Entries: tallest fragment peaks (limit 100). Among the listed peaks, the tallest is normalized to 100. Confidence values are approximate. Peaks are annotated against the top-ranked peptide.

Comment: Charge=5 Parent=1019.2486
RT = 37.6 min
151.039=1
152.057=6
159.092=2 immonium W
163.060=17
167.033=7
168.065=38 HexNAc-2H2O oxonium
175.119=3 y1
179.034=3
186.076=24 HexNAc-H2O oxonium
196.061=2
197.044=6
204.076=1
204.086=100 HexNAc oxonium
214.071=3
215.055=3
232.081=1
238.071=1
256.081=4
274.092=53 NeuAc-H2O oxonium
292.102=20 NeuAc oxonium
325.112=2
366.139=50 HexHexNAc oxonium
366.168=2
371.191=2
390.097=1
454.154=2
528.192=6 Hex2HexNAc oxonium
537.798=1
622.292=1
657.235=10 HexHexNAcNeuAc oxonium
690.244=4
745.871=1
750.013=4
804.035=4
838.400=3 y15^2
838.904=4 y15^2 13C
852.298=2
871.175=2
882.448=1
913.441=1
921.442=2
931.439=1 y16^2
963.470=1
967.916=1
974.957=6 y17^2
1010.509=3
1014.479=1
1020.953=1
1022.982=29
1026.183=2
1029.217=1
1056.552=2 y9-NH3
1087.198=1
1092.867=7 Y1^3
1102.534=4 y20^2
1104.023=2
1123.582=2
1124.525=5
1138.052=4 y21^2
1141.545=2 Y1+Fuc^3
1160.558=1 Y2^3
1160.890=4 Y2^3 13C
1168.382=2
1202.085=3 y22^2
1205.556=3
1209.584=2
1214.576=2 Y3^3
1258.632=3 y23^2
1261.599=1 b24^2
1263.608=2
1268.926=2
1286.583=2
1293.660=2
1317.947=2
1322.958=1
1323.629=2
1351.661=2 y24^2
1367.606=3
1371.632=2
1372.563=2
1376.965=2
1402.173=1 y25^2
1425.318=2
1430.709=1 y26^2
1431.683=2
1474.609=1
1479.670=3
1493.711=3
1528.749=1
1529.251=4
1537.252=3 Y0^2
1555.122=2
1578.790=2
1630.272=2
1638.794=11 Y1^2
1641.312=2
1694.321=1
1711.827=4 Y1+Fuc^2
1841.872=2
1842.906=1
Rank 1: VN[Glycan:HexNAc3Hex6Fuc1NeuAc1]GTWLQAGVVSWGEGC[Carbamidomethyl]AQPNRPGIYTR
Confidence: fairly high, 90%
Lower-ranked matches: none
Calculated monoisotopic mass: 5091.2072 Da | Bond coverage: 12 of 27 | Observed mass: 5091.207 Da | Residues whose order the peaks leave open: V1-N2, G9-V11, G14-G24, I25-T27

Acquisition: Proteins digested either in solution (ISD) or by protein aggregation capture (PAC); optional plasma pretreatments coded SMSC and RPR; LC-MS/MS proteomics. Protease: trypsin. Peptides were fragmented with HCD.